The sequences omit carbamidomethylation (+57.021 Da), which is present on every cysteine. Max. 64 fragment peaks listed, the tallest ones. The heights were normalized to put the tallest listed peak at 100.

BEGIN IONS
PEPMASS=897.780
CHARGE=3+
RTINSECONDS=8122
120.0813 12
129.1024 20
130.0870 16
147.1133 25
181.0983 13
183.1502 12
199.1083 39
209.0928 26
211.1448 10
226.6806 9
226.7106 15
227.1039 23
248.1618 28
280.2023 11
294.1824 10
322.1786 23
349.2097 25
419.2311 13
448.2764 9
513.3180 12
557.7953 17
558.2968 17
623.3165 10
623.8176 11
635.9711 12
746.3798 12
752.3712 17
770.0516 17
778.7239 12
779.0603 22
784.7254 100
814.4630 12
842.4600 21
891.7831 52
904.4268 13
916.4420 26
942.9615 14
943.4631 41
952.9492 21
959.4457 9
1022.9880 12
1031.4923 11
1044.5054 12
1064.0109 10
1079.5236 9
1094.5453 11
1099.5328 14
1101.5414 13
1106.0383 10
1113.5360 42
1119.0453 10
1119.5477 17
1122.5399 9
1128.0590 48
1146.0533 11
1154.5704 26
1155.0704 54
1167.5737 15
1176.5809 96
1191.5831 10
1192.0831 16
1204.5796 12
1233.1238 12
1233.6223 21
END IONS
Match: no peptide assigned

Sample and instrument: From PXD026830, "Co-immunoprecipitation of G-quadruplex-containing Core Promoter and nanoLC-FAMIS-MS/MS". Species: Homo sapiens. Experimental condition: strain: HEK293T; material: nuclear extract; extract: pull-down with biotinylated G4-containing core promoter DNA; treatment: vehicle (DMSO). The enzyme used for digestion was trypsin. Mass spectrometer: Orbitrap Exploris 480. Fragmentation method: HCD.